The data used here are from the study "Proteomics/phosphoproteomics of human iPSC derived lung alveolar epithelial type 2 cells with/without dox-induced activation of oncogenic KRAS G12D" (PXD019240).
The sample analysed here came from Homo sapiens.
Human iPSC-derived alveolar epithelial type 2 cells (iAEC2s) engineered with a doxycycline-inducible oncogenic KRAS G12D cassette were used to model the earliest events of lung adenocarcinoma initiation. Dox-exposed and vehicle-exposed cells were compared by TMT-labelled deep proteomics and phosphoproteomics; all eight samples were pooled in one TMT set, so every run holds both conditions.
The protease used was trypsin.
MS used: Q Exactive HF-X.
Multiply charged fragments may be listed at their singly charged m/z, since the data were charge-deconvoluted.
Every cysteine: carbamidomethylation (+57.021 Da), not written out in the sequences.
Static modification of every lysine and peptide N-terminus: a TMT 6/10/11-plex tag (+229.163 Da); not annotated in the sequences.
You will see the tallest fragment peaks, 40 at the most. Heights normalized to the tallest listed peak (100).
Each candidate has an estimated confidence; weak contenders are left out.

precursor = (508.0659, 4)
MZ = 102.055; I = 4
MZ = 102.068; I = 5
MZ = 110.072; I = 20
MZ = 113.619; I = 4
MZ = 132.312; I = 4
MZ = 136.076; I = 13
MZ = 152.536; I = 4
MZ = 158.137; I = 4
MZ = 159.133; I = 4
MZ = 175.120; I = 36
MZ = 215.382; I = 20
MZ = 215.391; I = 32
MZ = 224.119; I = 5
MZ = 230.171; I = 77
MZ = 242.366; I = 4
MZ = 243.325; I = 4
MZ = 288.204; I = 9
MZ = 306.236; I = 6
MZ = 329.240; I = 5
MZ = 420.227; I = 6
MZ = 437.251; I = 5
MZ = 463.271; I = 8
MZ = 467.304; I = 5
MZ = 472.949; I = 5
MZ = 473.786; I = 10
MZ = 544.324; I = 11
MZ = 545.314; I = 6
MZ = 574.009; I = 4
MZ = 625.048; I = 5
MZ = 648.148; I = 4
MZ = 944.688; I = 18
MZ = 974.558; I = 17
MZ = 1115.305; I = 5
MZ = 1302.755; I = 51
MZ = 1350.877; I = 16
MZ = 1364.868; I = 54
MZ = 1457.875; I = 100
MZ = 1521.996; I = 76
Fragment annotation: 102.055 imm. E, 136.076 imm. Y, 175.120 y1, 230.171 cleaved tag, 420.227 y3-NH3, 437.251 y3, 944.688 b2, 1350.877 b6
Best match: KKPPPDEIYVR
How sure: 0.90
Close rivals: nothing close
Elemental formula: C86[13C]12H160N19[15N]3O23 | Bond coverage: 4 of 10 | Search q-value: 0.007 | Protein's organism: Homo sapiens | Precursor neutral mass: 2028.234 Da